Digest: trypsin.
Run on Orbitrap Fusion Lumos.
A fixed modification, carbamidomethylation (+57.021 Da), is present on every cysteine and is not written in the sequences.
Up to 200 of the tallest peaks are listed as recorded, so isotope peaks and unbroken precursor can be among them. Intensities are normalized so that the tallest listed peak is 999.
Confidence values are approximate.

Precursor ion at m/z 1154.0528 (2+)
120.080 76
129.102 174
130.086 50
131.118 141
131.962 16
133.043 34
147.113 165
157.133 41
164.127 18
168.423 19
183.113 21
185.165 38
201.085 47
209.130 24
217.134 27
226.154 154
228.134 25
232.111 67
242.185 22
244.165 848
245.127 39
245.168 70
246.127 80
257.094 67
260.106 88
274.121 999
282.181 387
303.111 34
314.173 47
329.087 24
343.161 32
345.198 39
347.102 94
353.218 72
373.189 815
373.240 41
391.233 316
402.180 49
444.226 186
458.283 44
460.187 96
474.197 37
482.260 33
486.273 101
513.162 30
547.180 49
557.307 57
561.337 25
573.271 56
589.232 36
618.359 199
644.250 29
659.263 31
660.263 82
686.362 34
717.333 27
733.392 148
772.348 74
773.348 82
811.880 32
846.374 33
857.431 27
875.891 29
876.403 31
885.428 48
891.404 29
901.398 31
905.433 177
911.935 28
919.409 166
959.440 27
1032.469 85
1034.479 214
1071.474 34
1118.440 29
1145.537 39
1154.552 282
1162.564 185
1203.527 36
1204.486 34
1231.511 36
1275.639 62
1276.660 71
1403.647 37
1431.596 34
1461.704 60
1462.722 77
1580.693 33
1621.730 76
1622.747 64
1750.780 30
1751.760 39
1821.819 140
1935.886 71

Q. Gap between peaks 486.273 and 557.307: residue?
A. Taking the difference yields 71.034, in agreement with alanine (A), residue mass 71.037.

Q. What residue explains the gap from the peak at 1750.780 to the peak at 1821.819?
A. Peak-to-peak difference 71.039; matches alanine (A), residue mass 71.037.

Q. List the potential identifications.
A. LCVIAECGELKEGDDGGIFPK
Match probability: 0.99

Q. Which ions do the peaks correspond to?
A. 120.080 [Imm-F]; 129.102 [y1-H2O]; 130.086 [y1-NH3]; 133.043 [Imm-C(cam)]; 147.113 [y1]; 201.085 [internal-AE]; 217.134 [internal-FP-CO]; 226.154 [y2-H2O]; 228.134 [internal-GGI]; 232.111 [internal-CV-CO]; 242.185 [internal-LK]; 244.165 [y2]; 245.127 [internal-FP]; 245.168 [y2 isotope]; 246.127 [a2]; 260.106 [internal-CV]; 274.121 [b2]; 329.087 [internal-ECG-H2O]; 343.161 [internal-DGGI]; 345.198 [a3]; 347.102 [internal-ECG]; 373.189 [b3]; 391.233 [y3]; 444.226 [internal-CVIA]; 460.187 [internal-CGEL]; 474.197 [internal-IAEC]; 486.273 [b4]; 557.307 [b5]; 561.337 [y5]; 573.271 [y11-NH3²⁺]; 618.359 [y6]; 686.362 [b6]; 733.392 [y7]; 846.374 [b7]; 875.891 [y16²⁺]; 905.433 [y9]; 959.440 [y18-NH3²⁺]; 1032.469 [b9]; 1034.479 [y10]; 1145.537 [b10]; 1162.564 [y11]; 1275.639 [y12]; 1461.704 [y14]; 1621.730 [y15]; 1622.747 [y15 isotope]; 1750.780 [y16]; 1821.819 [y17]

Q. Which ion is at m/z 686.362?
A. m/z 686.362 represents b6, namely the first 6 residues (LCVIAE), charge 1+.

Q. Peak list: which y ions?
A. y1, y2, y3, y5, y6, y7, y9, y10, y11, y12, y14, y15, y16 and y17.